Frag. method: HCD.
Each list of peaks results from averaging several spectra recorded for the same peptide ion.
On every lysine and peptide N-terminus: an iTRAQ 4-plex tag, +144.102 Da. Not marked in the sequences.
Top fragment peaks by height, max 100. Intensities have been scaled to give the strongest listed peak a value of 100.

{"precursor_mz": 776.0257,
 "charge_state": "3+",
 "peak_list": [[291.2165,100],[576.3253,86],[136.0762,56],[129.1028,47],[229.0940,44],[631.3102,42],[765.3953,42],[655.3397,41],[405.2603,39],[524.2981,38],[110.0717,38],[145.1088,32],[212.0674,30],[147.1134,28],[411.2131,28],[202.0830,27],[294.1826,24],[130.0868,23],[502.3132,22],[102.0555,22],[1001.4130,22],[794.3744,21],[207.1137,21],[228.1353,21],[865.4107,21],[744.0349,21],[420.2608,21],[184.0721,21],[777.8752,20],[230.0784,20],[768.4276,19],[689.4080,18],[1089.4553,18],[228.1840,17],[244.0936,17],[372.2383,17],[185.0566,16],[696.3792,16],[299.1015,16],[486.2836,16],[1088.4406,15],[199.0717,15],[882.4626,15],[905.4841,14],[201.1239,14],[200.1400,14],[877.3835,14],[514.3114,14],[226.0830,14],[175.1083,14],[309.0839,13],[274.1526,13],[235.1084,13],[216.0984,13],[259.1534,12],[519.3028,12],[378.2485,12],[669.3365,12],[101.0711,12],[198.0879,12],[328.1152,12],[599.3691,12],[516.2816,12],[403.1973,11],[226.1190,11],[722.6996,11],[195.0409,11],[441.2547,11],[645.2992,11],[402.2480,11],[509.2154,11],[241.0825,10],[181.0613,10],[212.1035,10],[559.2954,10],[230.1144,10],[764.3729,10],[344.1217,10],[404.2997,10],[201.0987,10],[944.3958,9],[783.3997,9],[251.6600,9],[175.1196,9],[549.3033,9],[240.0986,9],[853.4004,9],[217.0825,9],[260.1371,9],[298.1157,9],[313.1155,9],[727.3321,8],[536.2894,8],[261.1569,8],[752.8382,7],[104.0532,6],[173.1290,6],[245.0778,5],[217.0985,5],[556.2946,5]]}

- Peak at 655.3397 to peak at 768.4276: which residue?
  Difference 113.0879, in line with leucine or isoleucine (L/I) (residue mass 113.0841).

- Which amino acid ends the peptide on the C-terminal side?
  K (lysine).

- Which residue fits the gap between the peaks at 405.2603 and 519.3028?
  That is a gap of 114.0425, so it matches asparagine (N) (residue mass 114.0429).

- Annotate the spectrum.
  291.2165,y1
405.2603,y2
519.3028,y3
576.3253,y4
689.4080,y5
905.4841,y7
274.1526,b1
411.2131,b2
524.2981,b3
655.3397,b4
768.4276,b5
882.4626,b6
559.2954,y4-NH3
102.0555,immonium E
104.0532,immonium M
110.0717,immonium H
145.1088,tag ion

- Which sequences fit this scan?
  EHIMINNS[+79.9663]EEESIGNNK
Confidence: fairly high, 85%
Lower-ranked matches: EHIMINNSEEES[+79.9663]IGNNK (very low, 10%)

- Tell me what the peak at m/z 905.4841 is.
  The annotation at m/z 905.4841 is y7, which stands for the last 7 residues (ESIGNNK), charge 1+.

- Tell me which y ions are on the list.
  y1, y2, y3, y4, y5 and y7.

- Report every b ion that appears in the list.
  b1, b2, b3, b4, b5 and b6.